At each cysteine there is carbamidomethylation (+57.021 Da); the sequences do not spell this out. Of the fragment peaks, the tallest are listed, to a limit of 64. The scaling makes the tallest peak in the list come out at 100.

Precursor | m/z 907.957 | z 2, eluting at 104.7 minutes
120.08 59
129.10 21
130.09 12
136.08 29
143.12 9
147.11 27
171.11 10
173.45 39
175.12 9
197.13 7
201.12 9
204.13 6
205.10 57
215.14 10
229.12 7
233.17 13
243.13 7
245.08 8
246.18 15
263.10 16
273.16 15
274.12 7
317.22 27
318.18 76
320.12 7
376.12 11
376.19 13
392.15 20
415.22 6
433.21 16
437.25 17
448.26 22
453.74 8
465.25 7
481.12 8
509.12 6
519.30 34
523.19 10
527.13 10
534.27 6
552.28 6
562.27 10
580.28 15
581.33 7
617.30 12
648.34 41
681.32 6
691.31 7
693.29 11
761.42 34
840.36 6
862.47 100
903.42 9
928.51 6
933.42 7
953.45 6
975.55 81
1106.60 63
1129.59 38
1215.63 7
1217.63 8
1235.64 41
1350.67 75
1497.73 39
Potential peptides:
* FGLFDEMLTLEAMAVK | 0.99
PTMs: none; Share of listed intensity explained: 79%; Cleavages seen: 14 of 15; Source protein: Membrane protein (SMUL_1253, A0AA86ALM7); Position in protein: 277-292; Organism: Sulfurospirillum multivorans; Neutral mass: 1813.899 Da; Order not fixed by the main ion series: F1-G2
Annotated peaks:
m/z 120.08: imm F
m/z 129.10: y(1)-H2O
m/z 130.09: y(1)-NH3
m/z 143.12: int GL-CO
m/z 147.11: y(1)
m/z 171.11: int GL
m/z 197.13: int LT-H2O
m/z 205.10: b(2)
m/z 215.14: int LT
m/z 243.13: int LE
m/z 245.08: int DE
m/z 246.18: y(2)
m/z 263.10: int FD
m/z 274.12: int AMA
m/z 317.22: y(3)
m/z 318.18: b(3)
m/z 376.12: int DEM
m/z 376.19: int LFD
m/z 392.15: int FDE
m/z 415.22: int TLEA
m/z 433.21: int GLFD
m/z 437.25: a(4)
m/z 448.26: y(4)
m/z 465.25: b(4)
m/z 519.30: y(5)
m/z 523.19: int FDEM
m/z 552.28: a(5)
m/z 562.27: b(5)-H2O
m/z 580.28: b(5)
m/z 648.34: y(6)
m/z 691.31: b(6)-H2O
m/z 761.42: y(7)
m/z 840.36: b(7)
m/z 862.47: y(8)
m/z 953.45: b(8)
m/z 975.55: y(9)
m/z 1106.60: y(10)
m/z 1217.63: y(11)-H2O
m/z 1235.64: y(11)
m/z 1350.67: y(12)
m/z 1497.73: y(13)

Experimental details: The study's record names Sulfurospirillum multivorans and Sulfurospirillum cavolei NBRC 109482. Proteins were cut into peptides with trypsin. Acquisition details: instrument Orbitrap Fusion, fragmentation HCD.